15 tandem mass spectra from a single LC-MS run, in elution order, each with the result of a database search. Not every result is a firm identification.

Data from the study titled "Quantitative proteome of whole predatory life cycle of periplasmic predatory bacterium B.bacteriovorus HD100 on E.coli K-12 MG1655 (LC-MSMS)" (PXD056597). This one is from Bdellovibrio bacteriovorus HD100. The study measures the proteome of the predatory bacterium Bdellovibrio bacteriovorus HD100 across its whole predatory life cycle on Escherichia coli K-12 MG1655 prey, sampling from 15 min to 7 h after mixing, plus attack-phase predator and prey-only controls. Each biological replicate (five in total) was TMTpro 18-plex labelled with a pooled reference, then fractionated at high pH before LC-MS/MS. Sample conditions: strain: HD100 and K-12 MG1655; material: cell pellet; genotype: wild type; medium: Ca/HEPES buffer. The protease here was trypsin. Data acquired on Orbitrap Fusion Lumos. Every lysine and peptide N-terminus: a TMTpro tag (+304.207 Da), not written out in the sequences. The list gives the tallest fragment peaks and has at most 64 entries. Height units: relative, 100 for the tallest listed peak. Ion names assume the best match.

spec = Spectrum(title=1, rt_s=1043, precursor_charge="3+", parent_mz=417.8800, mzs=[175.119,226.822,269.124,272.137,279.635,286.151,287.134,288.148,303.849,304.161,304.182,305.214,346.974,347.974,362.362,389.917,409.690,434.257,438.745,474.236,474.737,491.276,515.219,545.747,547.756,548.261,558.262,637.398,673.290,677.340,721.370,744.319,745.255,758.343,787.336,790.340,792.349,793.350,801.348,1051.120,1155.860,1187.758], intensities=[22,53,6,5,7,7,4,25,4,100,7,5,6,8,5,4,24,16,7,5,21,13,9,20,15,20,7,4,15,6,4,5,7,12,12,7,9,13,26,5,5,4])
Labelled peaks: 175.119 is y1 | 304.161 is y2 | 288.148 is y4++ | 409.690 is y7++ | 434.257 is b1 | 491.276 is b2 | 677.340 is b4 | 474.737 is b6++ | 286.151 is y2-H2O | 287.134 is y2-NH3 | 558.262 is y4-NH3 | 279.635 is y4-NH3++ | 673.290 is y5-NH3 | 744.319 is y6-NH3 | 801.348 is y7-NH3 | 272.137 is int. DR | 305.214 is cleaved tag
ID: EGADRDER, probability 0.85; other, probability 0.15
Bond coverage: 5 of 7
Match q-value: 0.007
From protein: DNA-directed RNA polymerase subunit beta (rpoB, Q6MJ09)

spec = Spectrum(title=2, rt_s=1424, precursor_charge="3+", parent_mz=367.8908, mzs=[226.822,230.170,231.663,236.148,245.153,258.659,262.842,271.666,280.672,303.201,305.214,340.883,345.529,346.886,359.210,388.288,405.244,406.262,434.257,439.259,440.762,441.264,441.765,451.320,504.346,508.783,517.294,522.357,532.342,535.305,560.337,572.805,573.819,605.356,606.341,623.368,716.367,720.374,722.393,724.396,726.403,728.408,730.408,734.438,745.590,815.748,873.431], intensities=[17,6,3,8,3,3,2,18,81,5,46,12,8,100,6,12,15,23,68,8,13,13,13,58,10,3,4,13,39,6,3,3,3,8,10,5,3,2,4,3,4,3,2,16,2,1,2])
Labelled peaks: -
ID: no peptide assigned

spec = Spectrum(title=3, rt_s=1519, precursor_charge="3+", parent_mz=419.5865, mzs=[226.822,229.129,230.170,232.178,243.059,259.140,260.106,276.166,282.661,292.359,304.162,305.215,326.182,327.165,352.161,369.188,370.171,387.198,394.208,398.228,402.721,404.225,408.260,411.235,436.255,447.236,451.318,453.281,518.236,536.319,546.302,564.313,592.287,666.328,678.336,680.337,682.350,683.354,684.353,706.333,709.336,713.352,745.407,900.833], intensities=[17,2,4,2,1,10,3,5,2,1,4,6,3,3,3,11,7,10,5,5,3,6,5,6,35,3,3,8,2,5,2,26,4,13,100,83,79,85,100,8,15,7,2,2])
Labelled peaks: -
ID: unidentified

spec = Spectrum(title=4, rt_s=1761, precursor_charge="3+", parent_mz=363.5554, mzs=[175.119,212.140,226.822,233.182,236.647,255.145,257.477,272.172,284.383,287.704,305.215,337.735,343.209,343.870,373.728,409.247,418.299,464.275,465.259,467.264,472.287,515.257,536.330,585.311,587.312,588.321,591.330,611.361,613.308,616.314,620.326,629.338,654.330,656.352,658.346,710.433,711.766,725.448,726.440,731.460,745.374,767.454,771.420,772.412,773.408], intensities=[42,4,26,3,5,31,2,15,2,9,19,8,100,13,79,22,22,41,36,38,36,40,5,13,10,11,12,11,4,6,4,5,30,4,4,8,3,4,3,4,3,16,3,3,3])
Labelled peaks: 175.119 is y1 | 272.172 is y2 | 343.209 is y3 | 515.257 is y5 | 418.299 is b1 | 287.704 is b2++ | 373.728 is b4++ | 409.247 is b5++ | 255.145 is y2-NH3 | 654.330 is y6-NH3 | 305.215 is cleaved tag
ID: LRGDAPR, probability 0.75; other, probability 0.25

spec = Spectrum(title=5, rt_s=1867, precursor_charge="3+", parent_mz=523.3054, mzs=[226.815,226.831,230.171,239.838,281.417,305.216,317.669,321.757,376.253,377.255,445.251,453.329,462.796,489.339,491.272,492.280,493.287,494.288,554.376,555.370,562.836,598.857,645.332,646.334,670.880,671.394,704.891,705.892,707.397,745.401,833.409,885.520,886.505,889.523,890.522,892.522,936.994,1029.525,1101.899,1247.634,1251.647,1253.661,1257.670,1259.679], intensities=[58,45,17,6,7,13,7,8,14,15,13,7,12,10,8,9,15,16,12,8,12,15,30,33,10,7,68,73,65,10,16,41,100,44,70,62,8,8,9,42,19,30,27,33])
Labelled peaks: -
ID: none found

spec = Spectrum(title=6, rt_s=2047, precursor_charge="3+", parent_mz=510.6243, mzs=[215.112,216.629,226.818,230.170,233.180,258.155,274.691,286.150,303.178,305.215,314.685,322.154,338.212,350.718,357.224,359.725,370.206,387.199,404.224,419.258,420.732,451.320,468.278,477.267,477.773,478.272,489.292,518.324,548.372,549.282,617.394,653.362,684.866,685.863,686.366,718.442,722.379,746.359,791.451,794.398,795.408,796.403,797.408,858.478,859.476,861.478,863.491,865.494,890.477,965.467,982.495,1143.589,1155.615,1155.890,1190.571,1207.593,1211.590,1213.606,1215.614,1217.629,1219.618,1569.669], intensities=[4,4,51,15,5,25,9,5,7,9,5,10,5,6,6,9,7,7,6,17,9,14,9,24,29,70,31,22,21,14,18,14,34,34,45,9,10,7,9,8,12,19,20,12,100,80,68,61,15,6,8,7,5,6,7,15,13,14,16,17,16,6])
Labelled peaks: 451.320 is y1 | 548.372 is y2 | 274.691 is y2++ | 791.451 is y4 | 468.278 is b1 | 370.206 is b3++ | 982.495 is b5 | 722.379 is b3-NH3 | 965.467 is b5-NH3 | 305.215 is cleaved tag
ID: YRDENPK, probability 0.50; other, probability 0.50
Likely also present: NVVTAGR (2+), giving 303.178 is y3 | 404.224 is y4 | 518.324 is b2 | 617.394 is b3 | 718.442 is b4

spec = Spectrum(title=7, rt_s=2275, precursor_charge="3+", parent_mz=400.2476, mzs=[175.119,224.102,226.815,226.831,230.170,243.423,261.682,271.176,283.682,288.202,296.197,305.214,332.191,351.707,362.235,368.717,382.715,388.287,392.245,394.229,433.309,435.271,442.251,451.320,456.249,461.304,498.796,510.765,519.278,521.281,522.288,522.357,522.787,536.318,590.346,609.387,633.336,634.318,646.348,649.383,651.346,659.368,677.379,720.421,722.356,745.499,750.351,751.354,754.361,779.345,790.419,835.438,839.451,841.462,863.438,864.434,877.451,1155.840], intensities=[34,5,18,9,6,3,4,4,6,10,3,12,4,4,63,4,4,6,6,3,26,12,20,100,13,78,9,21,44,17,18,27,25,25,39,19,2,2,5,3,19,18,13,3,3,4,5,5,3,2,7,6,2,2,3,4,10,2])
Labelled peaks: -
ID: no reliable match

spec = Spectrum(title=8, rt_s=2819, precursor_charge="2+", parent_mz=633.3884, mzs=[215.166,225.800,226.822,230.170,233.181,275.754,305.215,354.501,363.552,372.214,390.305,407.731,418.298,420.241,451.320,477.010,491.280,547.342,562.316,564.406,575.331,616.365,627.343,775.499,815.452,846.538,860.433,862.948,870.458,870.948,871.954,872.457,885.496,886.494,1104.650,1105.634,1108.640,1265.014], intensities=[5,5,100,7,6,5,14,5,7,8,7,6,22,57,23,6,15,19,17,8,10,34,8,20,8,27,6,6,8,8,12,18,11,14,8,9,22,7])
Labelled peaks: -
ID: unassigned

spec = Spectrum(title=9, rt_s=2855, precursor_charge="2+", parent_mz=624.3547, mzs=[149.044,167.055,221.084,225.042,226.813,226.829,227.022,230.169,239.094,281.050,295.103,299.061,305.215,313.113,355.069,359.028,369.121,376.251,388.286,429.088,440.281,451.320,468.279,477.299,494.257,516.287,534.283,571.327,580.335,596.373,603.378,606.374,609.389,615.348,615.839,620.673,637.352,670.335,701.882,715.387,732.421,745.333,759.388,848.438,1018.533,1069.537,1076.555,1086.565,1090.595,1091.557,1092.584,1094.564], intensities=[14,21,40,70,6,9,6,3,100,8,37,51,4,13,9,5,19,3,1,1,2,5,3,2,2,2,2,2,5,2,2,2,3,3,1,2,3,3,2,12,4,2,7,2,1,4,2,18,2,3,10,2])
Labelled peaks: 516.287 is y4 | 376.251 is b1 | 603.378 is b3 | 732.421 is b4 | 715.387 is b4-NH3 | 615.348 is p-H2O++ | 615.839 is p-NH3++ | 305.215 is cleaved tag
ID: ALNELNNR, probability 0.50; other, probability 0.50

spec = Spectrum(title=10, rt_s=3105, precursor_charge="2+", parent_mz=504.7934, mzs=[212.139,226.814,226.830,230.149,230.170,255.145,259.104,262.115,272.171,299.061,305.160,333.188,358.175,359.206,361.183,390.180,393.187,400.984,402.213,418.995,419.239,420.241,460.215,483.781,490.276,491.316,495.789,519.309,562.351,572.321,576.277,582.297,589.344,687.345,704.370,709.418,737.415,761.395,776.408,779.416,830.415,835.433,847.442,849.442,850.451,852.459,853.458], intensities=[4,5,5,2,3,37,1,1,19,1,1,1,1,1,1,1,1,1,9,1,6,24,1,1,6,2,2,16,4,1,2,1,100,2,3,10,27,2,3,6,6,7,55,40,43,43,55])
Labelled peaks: -
ID: none found

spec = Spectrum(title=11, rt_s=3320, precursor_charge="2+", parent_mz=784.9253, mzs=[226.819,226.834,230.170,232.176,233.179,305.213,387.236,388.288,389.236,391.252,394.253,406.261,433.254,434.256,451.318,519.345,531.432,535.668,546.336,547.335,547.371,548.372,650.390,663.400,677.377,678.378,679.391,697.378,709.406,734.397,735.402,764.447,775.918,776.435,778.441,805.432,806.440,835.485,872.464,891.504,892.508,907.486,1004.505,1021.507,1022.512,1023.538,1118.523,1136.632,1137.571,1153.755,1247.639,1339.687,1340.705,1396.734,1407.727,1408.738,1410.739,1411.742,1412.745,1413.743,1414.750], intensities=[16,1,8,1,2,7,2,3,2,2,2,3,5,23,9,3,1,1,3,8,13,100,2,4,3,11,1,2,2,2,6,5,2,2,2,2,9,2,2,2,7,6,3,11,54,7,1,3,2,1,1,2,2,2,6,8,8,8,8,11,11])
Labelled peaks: -
ID: not identified

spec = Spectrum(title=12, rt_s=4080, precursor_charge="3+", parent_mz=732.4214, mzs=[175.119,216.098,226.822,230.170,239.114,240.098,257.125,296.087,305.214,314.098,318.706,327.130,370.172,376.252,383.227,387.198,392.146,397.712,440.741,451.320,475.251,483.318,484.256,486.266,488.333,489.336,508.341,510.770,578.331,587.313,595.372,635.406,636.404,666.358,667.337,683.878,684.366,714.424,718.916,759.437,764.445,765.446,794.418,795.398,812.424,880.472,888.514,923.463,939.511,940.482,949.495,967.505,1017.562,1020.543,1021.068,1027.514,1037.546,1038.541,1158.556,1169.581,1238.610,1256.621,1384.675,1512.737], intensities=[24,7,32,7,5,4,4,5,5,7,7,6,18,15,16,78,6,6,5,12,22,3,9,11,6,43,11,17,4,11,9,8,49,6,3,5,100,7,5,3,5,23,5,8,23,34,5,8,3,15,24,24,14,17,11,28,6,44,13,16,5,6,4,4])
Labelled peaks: 175.119 is y1 | 759.437 is y7 | 888.514 is y13++ | 483.318 is b3++ | 718.916 is b7++ | 595.372 is b5-H2O++ | 305.214 is cleaved tag
ID: DLKIENDVVTVADR, probability 0.30; other, probability 0.70
Likely also present: ALFEDSAMSQQPTVPDR (3+), giving 387.198 is y3 | 486.266 is y4 | 489.336 is b2 | 587.313 is y5 | 636.404 is b3 | 684.366 is y6 | 765.446 is b4 | 812.424 is y7 | 880.472 is b5 | 940.482 is y8 | 967.505 is b6 | 1027.514 is y9 | 1038.541 is b7 | 1158.556 is y10 | 1169.581 is b8 | 1256.621 is b9 | 1384.675 is b10 | 1512.737 is b11

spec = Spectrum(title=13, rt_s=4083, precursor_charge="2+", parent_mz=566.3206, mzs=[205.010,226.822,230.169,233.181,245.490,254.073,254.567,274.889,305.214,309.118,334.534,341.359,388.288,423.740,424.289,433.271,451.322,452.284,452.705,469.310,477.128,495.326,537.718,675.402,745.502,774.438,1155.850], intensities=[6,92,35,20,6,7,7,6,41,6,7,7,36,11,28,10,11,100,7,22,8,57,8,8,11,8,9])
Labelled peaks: -
ID: unknown

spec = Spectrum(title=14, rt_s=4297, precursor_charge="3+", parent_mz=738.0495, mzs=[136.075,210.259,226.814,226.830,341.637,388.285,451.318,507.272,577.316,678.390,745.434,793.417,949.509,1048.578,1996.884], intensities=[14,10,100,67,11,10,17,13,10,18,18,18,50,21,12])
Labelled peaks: -
ID: unknown

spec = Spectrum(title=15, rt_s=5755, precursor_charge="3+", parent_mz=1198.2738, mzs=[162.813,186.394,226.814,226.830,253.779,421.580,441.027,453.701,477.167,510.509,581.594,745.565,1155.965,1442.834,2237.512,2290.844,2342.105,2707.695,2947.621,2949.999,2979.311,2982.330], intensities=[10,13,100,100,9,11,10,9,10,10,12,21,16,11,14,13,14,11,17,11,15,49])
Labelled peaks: -
ID: unknown